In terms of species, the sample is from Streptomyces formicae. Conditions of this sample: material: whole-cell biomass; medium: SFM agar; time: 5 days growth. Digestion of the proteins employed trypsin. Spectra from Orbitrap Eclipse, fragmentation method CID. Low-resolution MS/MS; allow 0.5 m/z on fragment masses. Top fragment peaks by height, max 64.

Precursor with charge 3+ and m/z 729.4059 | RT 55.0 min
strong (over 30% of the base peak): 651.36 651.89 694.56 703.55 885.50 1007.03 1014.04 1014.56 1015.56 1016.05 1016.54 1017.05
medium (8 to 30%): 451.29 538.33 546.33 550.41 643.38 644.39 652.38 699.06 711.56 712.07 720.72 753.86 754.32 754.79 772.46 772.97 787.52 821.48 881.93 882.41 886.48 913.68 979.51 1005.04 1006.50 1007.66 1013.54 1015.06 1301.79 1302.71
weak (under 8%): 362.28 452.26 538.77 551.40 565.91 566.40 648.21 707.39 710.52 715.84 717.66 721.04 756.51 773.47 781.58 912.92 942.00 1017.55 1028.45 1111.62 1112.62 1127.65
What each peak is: 362.28 b1+, 538.33 y8++, 546.33 b3+ or y6+, 643.38 b4+ or y7+, 651.36 y10++, 715.84 y11++, 756.51 b5+, 772.46 y12++ or b9++, 885.50 b6+, 886.48 b6+ iso1, 912.92 y15++, 1007.03 b15++, 1111.62 b8+, 1112.62 b8+ iso1, 1301.79 y10+
Possible peptides:
  (tmtpro)-GPSPLEPEK(tmtpro)PGAAGDR	90%
Elemental formula: C83[13C]14H158N22[15N]4O30
Bond coverage: 5 of 15
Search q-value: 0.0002
Measured neutral mass: 2185.196 Da